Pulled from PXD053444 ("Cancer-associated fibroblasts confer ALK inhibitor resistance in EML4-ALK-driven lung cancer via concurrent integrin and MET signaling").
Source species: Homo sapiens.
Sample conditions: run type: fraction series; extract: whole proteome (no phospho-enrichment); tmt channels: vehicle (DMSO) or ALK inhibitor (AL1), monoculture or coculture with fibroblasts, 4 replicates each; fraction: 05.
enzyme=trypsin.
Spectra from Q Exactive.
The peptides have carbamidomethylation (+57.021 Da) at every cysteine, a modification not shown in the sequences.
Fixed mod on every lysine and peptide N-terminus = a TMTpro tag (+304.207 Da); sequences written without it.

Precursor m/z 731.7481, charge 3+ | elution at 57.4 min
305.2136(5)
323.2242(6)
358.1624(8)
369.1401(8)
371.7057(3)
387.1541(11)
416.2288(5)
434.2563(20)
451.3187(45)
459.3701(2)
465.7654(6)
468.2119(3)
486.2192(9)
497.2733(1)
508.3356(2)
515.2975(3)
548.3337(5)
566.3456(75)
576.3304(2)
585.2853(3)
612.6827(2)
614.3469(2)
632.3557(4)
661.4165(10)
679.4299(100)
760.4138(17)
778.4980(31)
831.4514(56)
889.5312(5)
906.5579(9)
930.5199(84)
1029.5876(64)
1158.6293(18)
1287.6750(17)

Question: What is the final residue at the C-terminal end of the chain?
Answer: K = lysine.

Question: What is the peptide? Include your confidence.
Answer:
1) EPTQAVVEEQVLDK (very strong, 99%)

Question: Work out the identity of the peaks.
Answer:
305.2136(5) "tag ion"
323.2242(6) "unknown"
358.1624(8) "internal VEE"
369.1401(8) "unknown"
371.7057(3) "unknown"
387.1541(11) "unknown"
416.2288(5) "unknown"
434.2563(20) "b1"
451.3187(45) "y1"
459.3701(2) "unknown"
465.7654(6) "unknown"
468.2119(3) "unknown"
486.2192(9) "internal VEEQ"
497.2733(1) "internal PTQAV"
508.3356(2) "unknown"
515.2975(3) "unknown"
548.3337(5) "y2-H2O"
566.3456(75) "y2"
576.3304(2) "unknown"
585.2853(3) "unknown"
612.6827(2) "unknown"
614.3469(2) "b3-H2O"
632.3557(4) "b3"
661.4165(10) "y3-H2O"
679.4299(100) "y3"
760.4138(17) "b4"
778.4980(31) "y4"
831.4514(56) "b5"
889.5312(5) "y5-NH3"
906.5579(9) "y5"
930.5199(84) "b6"
1029.5876(64) "b7"
1158.6293(18) "b8"
1287.6750(17) "b9"

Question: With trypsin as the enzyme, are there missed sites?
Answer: None present.

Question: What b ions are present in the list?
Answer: b1, b3, b4, b5, b6, b7, b8 and b9.

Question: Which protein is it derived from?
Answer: Band 4.1-like protein 2 (EPB41L2, O43491), residues 101 to 114.

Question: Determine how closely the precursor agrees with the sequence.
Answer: The error is +1.8 ppm, given a calculated m/z of 731.7468.